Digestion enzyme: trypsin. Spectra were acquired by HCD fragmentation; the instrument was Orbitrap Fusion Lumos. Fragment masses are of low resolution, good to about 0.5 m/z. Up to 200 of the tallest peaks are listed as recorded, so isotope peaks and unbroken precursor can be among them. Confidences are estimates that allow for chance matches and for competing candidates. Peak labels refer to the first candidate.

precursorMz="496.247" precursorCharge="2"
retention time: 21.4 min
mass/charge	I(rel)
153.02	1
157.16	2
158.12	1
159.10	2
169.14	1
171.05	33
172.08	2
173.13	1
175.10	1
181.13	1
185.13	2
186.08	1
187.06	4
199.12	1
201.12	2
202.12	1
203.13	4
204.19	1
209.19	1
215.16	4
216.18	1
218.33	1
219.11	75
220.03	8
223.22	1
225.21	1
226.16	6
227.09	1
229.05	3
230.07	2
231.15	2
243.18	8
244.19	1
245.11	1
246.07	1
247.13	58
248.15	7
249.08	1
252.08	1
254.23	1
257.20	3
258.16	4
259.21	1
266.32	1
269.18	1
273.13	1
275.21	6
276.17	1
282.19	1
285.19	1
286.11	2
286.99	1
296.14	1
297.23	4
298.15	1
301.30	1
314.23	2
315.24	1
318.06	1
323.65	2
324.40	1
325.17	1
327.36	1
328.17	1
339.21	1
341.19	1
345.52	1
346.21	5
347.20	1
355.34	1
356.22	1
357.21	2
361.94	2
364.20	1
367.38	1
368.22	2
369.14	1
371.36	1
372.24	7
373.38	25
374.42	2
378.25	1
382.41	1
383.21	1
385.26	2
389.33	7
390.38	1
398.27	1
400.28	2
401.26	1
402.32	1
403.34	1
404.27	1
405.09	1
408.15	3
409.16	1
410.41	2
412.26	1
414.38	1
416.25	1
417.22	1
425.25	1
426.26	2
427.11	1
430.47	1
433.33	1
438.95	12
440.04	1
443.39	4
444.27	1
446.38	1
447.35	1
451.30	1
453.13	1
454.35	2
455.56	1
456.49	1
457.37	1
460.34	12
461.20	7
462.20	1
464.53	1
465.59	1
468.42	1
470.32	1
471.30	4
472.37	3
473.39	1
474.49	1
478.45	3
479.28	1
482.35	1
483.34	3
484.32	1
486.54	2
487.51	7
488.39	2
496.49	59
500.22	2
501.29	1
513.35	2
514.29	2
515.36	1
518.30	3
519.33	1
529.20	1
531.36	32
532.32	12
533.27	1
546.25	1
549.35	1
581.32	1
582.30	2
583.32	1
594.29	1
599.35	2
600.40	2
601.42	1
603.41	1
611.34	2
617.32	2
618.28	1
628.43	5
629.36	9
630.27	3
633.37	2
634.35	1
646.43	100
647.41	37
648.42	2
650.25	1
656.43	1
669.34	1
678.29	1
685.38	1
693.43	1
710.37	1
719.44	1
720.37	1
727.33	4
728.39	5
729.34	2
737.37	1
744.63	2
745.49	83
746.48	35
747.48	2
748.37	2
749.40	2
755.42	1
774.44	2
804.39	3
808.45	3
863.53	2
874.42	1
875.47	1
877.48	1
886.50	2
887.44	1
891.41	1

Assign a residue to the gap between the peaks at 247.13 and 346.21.
Difference 99.08, in line with valine (V) (residue mass 99.07).

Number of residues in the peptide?
Length: 9 residues.

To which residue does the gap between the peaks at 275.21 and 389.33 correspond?
A difference of 114.12 is observed; it matches asparagine (N), residue mass 114.04.

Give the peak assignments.
275.21 [y2 +KK], 389.33 [y3 +N], 460.34 [y4 +A], 531.36 [y5 +A], 646.43 [y6 +D], 745.49 [y7 +V], 373.38 [y7(2+)], 438.95 [y8(2+) +M], 247.13 [b2 +DM], 346.21 [b3 +V], 372.24 [y3-NH3], 628.43 [y6-H2O], 629.36 [y6-NH3], 229.05 [b2-H2O], 219.11 [a2], 390.38 [y3 iso1], 630.27 [y6-NH3 iso1], 647.41 [y6 iso1], 746.48 [y7 iso1]

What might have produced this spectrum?
DMVDAANKK
Reliability: almost certain

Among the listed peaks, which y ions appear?
y2, y3, y4, y5, y6, y7 and y8.

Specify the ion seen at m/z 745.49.
The identity of the m/z 745.49 peak is y7: the last 7 residues (VDAANKK), charge 1+.